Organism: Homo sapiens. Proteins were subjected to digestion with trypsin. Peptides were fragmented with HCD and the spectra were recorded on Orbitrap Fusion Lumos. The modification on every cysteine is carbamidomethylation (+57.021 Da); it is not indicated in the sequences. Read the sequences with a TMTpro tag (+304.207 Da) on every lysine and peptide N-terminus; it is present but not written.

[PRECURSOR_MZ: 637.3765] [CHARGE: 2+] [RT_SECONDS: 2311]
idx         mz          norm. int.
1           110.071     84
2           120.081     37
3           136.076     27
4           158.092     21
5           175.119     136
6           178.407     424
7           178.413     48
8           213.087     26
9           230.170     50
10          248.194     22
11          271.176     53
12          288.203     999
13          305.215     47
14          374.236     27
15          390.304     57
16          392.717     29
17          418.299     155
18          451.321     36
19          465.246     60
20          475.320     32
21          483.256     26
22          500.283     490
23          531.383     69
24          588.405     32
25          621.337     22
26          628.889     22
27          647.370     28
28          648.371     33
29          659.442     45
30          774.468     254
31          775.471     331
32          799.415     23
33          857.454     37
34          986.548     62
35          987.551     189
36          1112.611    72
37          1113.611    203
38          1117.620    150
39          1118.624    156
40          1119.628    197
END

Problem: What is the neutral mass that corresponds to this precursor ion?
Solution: Computed: 1272.738 Da. Method: (m/z − 1.00728) × 2.

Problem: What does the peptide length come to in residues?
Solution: 8 amino acid residues.

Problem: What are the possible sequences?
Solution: LLQDPDLR
Probability correct: 0.99

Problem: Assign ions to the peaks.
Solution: y1-NH3 at 158.092; y1 at 175.119; int(DP) at 213.087; y2-NH3 at 271.176; y2 at 288.203; whole tag at 305.215; a1 at 390.304; b1 at 418.299; y4-NH3 at 483.256; y4 at 500.283; b2 at 531.383; b3 at 659.442; b4 at 774.468; b6 at 986.548

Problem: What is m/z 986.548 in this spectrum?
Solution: Peak at m/z 986.548, assigned b6: the first 6 residues (LLQDPD), charge 1+.

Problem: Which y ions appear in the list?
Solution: y1, y2 and y4.